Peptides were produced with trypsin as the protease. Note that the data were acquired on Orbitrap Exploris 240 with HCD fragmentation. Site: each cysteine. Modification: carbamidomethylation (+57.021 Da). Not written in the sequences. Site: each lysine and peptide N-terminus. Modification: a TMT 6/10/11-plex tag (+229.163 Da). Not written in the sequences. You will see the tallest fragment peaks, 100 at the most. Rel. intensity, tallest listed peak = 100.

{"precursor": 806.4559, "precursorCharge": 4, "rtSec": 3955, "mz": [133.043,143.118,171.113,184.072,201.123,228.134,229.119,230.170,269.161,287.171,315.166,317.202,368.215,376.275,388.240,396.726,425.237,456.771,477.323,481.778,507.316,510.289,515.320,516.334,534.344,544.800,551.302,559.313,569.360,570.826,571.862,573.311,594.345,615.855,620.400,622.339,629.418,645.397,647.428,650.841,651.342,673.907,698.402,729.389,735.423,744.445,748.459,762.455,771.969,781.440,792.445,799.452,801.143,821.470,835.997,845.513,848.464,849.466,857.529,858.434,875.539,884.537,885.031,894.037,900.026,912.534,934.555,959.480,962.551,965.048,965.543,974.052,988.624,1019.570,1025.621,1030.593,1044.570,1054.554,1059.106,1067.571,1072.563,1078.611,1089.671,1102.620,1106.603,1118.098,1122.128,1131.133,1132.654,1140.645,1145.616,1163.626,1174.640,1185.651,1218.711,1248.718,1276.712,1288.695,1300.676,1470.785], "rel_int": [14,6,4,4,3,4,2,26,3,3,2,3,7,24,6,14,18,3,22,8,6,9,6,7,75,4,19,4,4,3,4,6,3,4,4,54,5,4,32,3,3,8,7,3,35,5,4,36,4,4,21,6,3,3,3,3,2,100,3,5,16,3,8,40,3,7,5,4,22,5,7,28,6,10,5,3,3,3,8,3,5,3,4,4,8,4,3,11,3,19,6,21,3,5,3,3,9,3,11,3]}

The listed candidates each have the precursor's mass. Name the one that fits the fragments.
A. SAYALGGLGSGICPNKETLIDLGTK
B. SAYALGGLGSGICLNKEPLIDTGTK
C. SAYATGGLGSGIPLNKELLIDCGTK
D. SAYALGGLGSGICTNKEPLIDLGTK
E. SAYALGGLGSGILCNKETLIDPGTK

Candidate A.

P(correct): 0.99
Peak identities: 133.043 immonium C(cam), 143.118 internal LG-28, 171.113 internal LG, 201.123 internal ID-28, 228.134 internal LGG, 229.119 internal ID, 230.170 cleaved tag, 315.166 internal GLGS, 317.202 b1, 376.275 y1, 388.240 b2, 477.323 y2, 516.334 y3-18, 534.344 y3, 551.302 b3, 569.360 internal PNK, 594.345 a4, 622.339 b4, 629.418 y4-18, 647.428 y4, 698.402 internal PNKE, 729.389 internal CPNK, 735.423 b5, 744.445 y5-18, 762.455 y5, 792.445 b6, 799.452 internal PNKET, 821.470 a7, 845.513 y11^2, 849.466 b7, 857.529 y6-18, 875.539 y6, 885.031 y12-18^2, 894.037 y12^2, 912.534 internal PNKETL, 934.555 a8, 962.551 b8, 965.048 y13-18^2, 965.543 y13-17^2, 974.052 y13^2, 988.624 y7, 1019.570 b9, 1030.593 y14^2, 1059.106 y15^2, 1067.571 b17^2, 1078.611 a10, 1089.671 y8, 1102.620 y16^2, 1106.603 b10, 1118.098 b18^2, 1122.128 y17-18^2, 1131.133 y17^2, 1145.616 b11-18, 1163.626 b11, 1174.640 b19^2, 1218.711 y9, 1248.718 a12, 1276.712 b12, 1288.695 b21^2